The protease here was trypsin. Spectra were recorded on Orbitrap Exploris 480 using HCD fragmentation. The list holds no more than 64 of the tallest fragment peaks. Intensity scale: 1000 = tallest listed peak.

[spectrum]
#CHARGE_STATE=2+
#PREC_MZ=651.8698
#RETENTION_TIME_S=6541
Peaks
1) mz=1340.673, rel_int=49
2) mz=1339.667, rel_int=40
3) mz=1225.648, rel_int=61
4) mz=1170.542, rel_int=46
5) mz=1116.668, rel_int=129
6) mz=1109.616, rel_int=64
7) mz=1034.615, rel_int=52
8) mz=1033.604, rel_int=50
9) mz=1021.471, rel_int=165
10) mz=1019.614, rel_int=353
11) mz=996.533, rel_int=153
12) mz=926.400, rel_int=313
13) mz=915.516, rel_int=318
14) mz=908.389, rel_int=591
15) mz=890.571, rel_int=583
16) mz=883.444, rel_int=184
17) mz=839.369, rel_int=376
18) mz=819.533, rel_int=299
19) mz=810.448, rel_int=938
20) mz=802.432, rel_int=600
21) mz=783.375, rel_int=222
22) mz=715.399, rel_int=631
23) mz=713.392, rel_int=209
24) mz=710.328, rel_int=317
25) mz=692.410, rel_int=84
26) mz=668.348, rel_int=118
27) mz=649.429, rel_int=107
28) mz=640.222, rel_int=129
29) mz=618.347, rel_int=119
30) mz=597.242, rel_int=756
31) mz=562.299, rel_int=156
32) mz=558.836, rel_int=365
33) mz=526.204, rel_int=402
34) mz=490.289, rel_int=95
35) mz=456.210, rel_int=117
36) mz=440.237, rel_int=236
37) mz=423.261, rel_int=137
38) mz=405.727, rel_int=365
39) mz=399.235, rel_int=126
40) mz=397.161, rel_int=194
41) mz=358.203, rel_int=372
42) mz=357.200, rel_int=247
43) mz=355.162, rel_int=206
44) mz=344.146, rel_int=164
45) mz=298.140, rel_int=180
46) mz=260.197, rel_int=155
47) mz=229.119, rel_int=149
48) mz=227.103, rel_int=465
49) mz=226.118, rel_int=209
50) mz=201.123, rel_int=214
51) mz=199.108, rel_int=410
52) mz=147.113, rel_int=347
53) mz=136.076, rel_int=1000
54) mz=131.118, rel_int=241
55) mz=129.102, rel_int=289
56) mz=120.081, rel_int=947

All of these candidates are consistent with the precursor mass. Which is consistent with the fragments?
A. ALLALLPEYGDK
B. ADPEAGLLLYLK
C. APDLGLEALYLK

B. The matched b and y ions number 1 for A, 9 for B and 4 for C.

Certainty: firm, 99%
What each peak is:
- 147.113: y1 +K
- 260.197: y2 +L
- 423.261: y3 +Y
- 649.429: y5 +LL
- 819.533: y7 +GL
- 890.571: y8 +A
- 1019.614: y9 +E
- 1116.668: y10 +P
- 558.836: y10^2+
- 129.102: y1-18
- 298.140: PEA internal
- 355.162: PEAG internal
- 136.076: imm. Y